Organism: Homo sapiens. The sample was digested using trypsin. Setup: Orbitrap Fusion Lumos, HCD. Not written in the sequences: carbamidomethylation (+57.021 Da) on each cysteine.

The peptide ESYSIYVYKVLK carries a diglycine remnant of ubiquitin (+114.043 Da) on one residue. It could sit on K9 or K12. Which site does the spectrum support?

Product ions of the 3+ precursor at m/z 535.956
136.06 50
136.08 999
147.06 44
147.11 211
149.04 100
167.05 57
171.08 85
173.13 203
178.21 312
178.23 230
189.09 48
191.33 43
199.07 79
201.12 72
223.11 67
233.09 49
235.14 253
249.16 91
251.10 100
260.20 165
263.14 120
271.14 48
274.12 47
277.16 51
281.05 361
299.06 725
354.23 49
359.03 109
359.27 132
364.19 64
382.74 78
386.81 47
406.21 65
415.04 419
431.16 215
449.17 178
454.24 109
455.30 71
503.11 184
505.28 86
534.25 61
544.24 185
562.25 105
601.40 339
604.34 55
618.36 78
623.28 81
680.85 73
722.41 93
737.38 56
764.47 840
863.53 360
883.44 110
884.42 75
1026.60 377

What is seen for y1 at 147.11, y2 at 260.20 and y3 at 359.27 fits K9 and does not fit K12. K9 bears the modification, and the peptide is ESYSIYVYK(gg)VLK.

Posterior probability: 99%
Peak assignments:
immonium Y 136.08
y5 764.47
y7 1026.60
y6 863.53
y4 601.40
int(YV-CO) 235.14
y1 147.11
int(SI-CO) 173.13
b4-H2O 449.17
y2 260.20
y3 359.27
int(YV) 263.14
b5-H2O 562.25
int(SY) 251.10
int(IY-CO) 249.16
y7-NH3^2 505.28
b2-H2O 199.07
y5^2 382.74
int(YK(gg)VL) 618.36
int(SI) 201.12
int(K(gg)VL) 455.30
int(SY-CO) 223.11
int(YSI) 364.19
int(VYK(gg)V) 604.34
int(IY) 277.16
int(SY-H2O) 233.09
a2 189.09